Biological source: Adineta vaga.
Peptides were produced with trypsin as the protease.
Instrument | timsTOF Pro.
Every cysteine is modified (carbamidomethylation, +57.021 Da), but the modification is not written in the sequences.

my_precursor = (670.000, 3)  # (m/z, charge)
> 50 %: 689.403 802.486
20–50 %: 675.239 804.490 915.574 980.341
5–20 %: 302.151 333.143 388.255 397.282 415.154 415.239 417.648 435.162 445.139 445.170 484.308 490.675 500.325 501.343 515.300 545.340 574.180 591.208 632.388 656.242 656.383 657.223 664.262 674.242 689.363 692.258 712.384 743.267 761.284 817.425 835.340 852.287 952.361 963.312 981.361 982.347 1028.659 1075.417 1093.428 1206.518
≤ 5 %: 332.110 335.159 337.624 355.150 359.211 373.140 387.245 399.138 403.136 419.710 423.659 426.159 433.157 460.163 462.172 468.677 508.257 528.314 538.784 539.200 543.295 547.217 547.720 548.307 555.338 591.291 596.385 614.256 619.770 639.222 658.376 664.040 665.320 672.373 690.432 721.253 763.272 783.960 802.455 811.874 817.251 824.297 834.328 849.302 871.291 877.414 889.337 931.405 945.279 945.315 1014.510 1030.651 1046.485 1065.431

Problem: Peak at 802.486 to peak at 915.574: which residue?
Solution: Gap 113.088: leucine or isoleucine (L/I), residue mass 113.084.

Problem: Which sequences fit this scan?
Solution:
1. QMSDETCQLILGMILQK - 0.99

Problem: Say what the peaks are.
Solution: 332.11 -> SDE internal | 388.26 -> y3 | 397.28 -> LILG internal | 415.24 -> ILGM internal | 433.16 -> SDET internal | 445.14 -> b4-NH3 | 462.17 -> b4 | 484.31 -> y4-NH3 | 501.34 -> y4 | 574.18 -> b5-NH3 | 591.21 -> b5 | 632.39 -> y5 | 664.26 -> a6 | 672.37 -> y6-NH3 | 674.24 -> b6-H2O | 675.24 -> b6-NH3 | 689.40 -> y6 | 692.26 -> b6 | 802.49 -> y7 | 824.30 -> a7 | 852.29 -> b7 | 915.57 -> y8 | 963.31 -> b8-NH3 | 980.34 -> b8 | 1028.66 -> y9 | 1065.43 -> a9 | 1075.42 -> b9-H2O | 1093.43 -> b9 | 1206.52 -> b10